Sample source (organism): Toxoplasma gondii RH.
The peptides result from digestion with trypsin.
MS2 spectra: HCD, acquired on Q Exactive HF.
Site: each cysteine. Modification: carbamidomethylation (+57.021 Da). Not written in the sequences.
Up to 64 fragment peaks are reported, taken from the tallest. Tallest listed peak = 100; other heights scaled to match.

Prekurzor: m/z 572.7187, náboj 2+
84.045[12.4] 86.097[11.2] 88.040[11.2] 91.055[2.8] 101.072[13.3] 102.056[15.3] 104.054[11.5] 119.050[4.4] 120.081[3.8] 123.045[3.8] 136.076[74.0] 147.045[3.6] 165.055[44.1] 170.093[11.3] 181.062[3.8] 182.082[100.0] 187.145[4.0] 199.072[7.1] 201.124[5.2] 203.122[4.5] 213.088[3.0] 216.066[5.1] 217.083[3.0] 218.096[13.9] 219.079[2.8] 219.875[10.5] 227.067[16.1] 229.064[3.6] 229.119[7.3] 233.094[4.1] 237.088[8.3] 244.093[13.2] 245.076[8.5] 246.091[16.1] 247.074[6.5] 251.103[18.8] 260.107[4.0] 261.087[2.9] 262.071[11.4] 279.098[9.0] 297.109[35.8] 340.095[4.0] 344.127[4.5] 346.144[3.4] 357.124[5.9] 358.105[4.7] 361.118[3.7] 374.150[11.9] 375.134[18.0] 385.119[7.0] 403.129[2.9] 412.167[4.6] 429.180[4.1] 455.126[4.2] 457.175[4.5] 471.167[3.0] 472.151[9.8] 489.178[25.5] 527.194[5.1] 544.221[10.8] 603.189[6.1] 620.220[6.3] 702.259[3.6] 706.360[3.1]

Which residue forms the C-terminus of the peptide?
Y = tyrosine.

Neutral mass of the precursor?
1143.423 Da [(m/z − 1.00728) × 2].

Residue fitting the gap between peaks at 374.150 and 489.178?
gap=115.028; residue=aspartate (D); residue mass=115.027

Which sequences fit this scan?
NMQDMVEDY (99%)

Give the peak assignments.
84.045 E-H2O immonium, 88.040 D immonium, 101.072 Q immonium, 102.056 E immonium, 104.054 M immonium, 136.076 Y immonium, 182.082 y1+, 201.124 int(VE-CO), 217.083 int(ED-CO), 218.096 a2+, 219.079 int(DM-CO), 227.067 int(ED-H2O), 229.064 b2-NH3+, 229.119 int(VE), 244.093 int(QD), 245.076 int(ED), 246.091 b2+, 247.074 int(DM), 260.107 int(MQ), 279.098 y2-H2O+, 297.109 y2+, 346.144 int(DMV), 357.124 b3-NH3+, 374.150 b3+, 375.134 int(MQD), 471.167 b4-H2O+, 472.151 b4-NH3+, 489.178 b4+, 603.189 b5-NH3+, 620.220 b5+, 702.259 b6-NH3+

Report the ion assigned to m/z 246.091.
m/z 246.091 = b2+; the first 2 residues (NM), charge 1+.